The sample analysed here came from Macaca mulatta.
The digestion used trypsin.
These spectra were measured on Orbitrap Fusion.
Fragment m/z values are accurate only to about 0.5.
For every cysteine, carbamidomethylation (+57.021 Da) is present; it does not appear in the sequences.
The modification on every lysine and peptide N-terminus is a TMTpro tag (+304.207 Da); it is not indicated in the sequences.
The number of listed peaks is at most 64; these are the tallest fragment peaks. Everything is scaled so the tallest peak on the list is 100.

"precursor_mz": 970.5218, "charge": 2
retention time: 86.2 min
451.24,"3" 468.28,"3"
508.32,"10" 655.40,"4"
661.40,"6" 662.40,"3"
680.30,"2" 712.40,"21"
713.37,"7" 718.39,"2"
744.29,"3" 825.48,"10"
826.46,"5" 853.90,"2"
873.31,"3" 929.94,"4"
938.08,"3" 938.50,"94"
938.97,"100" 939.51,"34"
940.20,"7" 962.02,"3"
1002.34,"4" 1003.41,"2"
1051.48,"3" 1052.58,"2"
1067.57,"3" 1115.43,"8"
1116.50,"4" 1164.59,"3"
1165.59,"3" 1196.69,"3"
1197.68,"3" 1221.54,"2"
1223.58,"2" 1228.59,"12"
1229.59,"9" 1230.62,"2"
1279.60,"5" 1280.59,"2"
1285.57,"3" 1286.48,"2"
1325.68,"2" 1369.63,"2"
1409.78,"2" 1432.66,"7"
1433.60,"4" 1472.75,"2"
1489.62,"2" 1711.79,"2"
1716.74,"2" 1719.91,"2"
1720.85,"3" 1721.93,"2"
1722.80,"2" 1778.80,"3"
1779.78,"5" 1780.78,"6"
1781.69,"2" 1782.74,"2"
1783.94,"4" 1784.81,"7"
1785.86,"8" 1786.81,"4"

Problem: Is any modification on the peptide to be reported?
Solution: Yes. Modification entry: oxidation on M2.

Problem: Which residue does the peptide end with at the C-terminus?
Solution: Lysine, i.e. K.

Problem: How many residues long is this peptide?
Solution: Length: 11 residues.

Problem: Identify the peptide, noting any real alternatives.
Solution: YM[+15.9949]EEEILGFGK (confidence 99%)

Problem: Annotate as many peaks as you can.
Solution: 451.24 = y1, 468.28 = b1, 508.32 = y2, 655.40 = y3, 712.40 = y4, 713.37 = y4 isotope, 744.29 = b3, 825.48 = y5, 826.46 = y5 isotope, 873.31 = b4, 938.50 = y6, 1002.34 = b5, 1003.41 = b5 isotope, 1067.57 = y7, 1115.43 = b6, 1116.50 = b6 isotope, 1196.69 = y8, 1228.59 = b7, 1229.59 = b7 isotope, 1285.57 = b8, 1286.48 = b8 isotope, 1325.68 = y9, 1432.66 = b9, 1433.60 = b9 isotope, 1472.75 = y10, 1489.62 = b10

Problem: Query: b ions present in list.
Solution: b1, b3, b4, b5, b6, b7, b8, b9 and b10.

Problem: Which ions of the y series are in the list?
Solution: y1, y2, y3, y4, y5, y6, y7, y8, y9 and y10.